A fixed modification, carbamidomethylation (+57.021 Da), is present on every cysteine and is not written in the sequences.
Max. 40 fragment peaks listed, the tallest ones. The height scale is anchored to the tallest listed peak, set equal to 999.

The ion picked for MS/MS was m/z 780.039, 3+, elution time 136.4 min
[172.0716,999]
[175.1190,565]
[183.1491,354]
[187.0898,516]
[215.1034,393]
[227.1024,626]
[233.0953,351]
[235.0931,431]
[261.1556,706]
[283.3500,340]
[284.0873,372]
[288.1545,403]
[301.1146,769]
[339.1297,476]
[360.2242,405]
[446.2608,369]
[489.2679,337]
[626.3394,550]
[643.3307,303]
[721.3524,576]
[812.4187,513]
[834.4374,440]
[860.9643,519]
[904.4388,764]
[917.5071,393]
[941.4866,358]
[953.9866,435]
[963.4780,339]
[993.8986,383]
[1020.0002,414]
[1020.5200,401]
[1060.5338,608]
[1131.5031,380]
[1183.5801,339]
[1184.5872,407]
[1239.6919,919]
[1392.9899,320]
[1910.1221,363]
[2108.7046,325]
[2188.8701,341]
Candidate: GNEMSEVLRDFPELTMEVGGK, firm
PTMs: none
Calculated monoisotopic mass: 2337.0981 Da
Explained intensity: 34%
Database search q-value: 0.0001
Order taken from the database: G1-N2, S5-D10, T15-M16, G19-K21
Peaks accounted for: {"y3": 261.1556, "y4": 360.2242, "y5": 489.2679, "y7": 721.3524, "y8": 834.4374, "y9": 963.4780, "y10": 1060.5338, "y17++": 953.9866, "b2": 172.0716, "b3": 301.1146, "b10": 1131.5031, "b3-NH3": 284.0873}

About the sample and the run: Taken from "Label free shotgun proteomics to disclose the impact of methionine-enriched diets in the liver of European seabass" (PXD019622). The analysed material came from Dicentrarchus labrax. Experimental condition: material: liver; time: 85 days of feeding. Cleaved with trypsin. Spectra from Q Exactive.